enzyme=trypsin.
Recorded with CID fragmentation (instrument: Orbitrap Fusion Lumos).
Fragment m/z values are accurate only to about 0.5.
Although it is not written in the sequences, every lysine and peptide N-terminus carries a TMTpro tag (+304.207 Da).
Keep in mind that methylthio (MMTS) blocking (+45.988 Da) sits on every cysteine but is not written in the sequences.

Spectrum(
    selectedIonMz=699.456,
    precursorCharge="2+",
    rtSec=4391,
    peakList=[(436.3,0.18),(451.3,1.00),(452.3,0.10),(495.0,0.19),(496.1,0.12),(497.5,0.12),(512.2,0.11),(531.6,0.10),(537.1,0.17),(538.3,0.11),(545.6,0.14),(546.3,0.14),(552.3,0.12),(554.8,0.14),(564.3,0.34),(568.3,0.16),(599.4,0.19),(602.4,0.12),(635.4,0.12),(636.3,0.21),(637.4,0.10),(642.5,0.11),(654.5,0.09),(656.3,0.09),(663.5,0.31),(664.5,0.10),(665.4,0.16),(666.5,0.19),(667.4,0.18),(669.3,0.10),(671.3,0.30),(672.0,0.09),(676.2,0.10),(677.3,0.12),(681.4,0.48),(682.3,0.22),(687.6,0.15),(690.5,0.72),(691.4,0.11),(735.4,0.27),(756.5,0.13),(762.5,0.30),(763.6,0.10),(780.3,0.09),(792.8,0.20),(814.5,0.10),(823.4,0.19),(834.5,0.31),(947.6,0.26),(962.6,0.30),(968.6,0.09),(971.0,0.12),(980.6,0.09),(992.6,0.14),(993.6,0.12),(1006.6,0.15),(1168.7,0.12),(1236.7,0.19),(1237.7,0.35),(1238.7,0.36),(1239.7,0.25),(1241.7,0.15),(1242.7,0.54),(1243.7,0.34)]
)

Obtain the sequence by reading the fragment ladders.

The precursor has m/z 699.456 and charge 2+, which gives a neutral mass of 1396.897 Da.

y series | from C-terminus | start H2O + H+ (19.018):
y1 451.3: +432.3 = K(+304.21)
y2 564.3: +113.0 = L/I
y3 663.5: +99.2 = V
y4 762.5: +99.0 = V
y6 962.6: +200.1 = perhaps A + E, or L/I + S, or T + V (order unknown)
What remains between the final y ion and the whole peptide (MH+)? 435.3 = M with the terminal +304.21

b series, read from the N-terminus, starting from a proton (1.007):
b1 436.3: +435.3 = M with the terminal +304.21
b2 537.1: +100.8 = T
b3 636.3: +99.2 = V
b4 735.4: +99.1 = V
b5 834.5: +99.1 = V
b6 947.6: +113.1 = L/I
End of the b ladder to MH+ - H2O: 432.3 = K(+304.21)

Assigned peptide MTVVVLK, theoretical mass 1396.897 Da. Caveat: nothing in these steps tells L from I.

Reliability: 0.99
Peak labels: 451.3 = y1; 690.5 = precursor-H2O++; 564.3 = y2; 834.5 = b5; 663.5 = y3; 962.6 = y6; 762.5 = y4; 735.4 = b4; 947.6 = b6; 636.3 = b3; 436.3 = b1; 537.1 = b2; 452.3 = y1 13C; 637.4 = b3 13C; 664.5 = y3 13C; 763.6 = y4 13C